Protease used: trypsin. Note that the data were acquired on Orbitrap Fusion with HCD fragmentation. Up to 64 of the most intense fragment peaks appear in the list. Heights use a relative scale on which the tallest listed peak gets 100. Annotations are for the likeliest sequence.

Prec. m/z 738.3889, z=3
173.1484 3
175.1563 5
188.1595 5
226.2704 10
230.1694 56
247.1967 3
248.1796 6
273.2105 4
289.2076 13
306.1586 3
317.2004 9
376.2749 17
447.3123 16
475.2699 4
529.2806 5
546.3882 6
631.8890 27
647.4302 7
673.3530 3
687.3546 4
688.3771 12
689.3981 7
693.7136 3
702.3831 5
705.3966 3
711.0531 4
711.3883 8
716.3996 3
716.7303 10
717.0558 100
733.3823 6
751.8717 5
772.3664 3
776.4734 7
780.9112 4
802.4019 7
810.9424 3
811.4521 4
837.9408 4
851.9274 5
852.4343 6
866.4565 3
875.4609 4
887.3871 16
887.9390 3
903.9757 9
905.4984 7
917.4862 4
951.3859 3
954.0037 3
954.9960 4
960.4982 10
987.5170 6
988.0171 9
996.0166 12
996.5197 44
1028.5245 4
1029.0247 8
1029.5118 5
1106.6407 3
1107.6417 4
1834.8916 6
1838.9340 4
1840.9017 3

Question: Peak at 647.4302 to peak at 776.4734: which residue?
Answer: Subtraction gives 129.0432, which matches the residue mass of glutamate (E) (129.0426).

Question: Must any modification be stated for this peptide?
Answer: Yes, the peptide bears a TMT 6/10/11-plex tag on the N-terminus, oxidation on M2, a TMT 6/10/11-plex tag on K7 and a TMT 6/10/11-plex tag on K13.

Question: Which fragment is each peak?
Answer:
230.17  cleaved tag
289.21  a1+
317.20  b1+
376.27  y1+
447.31  y2+
529.28  b3-CH4SO+
546.39  y3+
631.89  y7++
647.43  y4+
689.40  y8++
717.06  p-CH4SO+++
772.37  b5-CH4SO+
776.47  y5+
810.94  y10++
866.46  y11-H2O++
875.46  y11++
887.39  b6-CH4SO+
905.50  y6+
951.39  b6+

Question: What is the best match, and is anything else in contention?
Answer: [TMT6plex]-SM[Oxidation]ENEDK[TMT6plex]EETVAK[TMT6plex] - secure, 99%

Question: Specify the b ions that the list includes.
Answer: b1 and b6.

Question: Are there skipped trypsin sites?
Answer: After K7; 1 in total.

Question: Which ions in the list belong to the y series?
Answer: y1, y2, y3, y4, y5, y6, y7, y8, y10 and y11.

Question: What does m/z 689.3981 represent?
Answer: The signal at m/z 689.3981 corresponds to y8++, namely the last 8 residues (DKEETVAK), charge 2+.